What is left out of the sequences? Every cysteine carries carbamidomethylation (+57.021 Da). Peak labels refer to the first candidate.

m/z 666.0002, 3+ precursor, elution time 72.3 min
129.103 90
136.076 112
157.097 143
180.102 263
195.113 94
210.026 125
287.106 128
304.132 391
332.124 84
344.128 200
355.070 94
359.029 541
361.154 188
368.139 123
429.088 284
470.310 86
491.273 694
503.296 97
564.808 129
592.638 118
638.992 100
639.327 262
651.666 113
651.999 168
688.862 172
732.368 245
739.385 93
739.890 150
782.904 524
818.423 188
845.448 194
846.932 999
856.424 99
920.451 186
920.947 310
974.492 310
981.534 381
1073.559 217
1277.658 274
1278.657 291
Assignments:
* 503.296 = y4
* 732.368 = y6
* 845.448 = y7
* 974.492 = y8
* 1073.559 = y9
* 1277.658 = y11
* 639.327 = y11 2+
* 688.862 = y12 2+
* 739.385 = y13 2+
* 782.904 = y14 2+
* 818.423 = y15 2+
* 846.932 = y16 2+
* 920.451 = y17 2+
* 157.097 = b1
* 304.132 = b2
* 361.154 = b3
* 129.103 = a1
* 739.890 = y13 2+ iso1
* 920.947 = y17 2+ iso1
* 1278.657 = y11 iso1
Call: (carb)-LM(ox)GASTVGFVEINDNNKK
Chance of being right: 75%

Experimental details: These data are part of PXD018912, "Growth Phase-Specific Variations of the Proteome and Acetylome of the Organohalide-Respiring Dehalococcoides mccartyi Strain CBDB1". Species: Dehalococcoides mccartyi CBDB1. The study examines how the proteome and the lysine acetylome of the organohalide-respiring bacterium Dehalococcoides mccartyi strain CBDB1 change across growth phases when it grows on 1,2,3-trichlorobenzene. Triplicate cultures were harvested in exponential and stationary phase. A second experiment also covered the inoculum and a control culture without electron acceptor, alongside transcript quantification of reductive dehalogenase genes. Recorded for this sample: strain: CBDB1; material: cells; medium: carbonate-buffered synthetic medium with acetate, hydrogen and 1,2,3-trichlorobenzene. enzyme=trypsin.